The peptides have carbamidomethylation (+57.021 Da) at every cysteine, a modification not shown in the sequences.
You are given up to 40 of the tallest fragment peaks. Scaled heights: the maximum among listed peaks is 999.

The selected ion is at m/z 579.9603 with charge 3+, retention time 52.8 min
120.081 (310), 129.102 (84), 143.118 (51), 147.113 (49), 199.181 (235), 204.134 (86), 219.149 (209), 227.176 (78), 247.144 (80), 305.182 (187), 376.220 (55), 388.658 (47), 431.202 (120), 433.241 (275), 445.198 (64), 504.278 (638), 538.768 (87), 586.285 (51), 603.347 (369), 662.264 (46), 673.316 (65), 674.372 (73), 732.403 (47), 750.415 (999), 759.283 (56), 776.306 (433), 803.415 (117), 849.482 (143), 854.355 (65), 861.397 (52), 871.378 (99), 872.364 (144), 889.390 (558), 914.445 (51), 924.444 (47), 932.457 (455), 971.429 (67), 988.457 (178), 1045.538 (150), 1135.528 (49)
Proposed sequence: TDSKDDNLVFVAGATGK
Certainty: high, 99%
Theoretical neutral mass: 1736.8581 Da | Mass error: +0.6 ppm | Backbone bonds with an ion: 11 of 16 | Observed mass: 1736.859 Da | Order not fixed by the main ion series: T1-D6
Assignments:
120.081 → F immonium
129.102 → y1-H2O
147.113 → y1
204.134 → y2
219.149 → internal VF-CO
247.144 → internal VF
305.182 → y3
376.220 → y4
388.658 → b7++
433.241 → y5
445.198 → b8++
504.278 → y6
603.347 → y7
662.264 → b6
673.316 → b13-NH3++
732.403 → y8-H2O
750.415 → y8
759.283 → b7-NH3
776.306 → b7
849.482 → y9
861.397 → a8
871.378 → b8-H2O
872.364 → b8-NH3
889.390 → b8
971.429 → b9-NH3
988.457 → b9
1135.528 → b10

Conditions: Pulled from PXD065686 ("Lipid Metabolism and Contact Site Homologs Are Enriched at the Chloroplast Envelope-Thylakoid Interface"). Sample organism: Lathyrus oleraceus. The sample: material: chloroplast membrane fraction; extract: sucrose gradient membrane fraction, in-gel tryptic digest. The proteins had been digested by trypsin. Measured on Orbitrap Eclipse.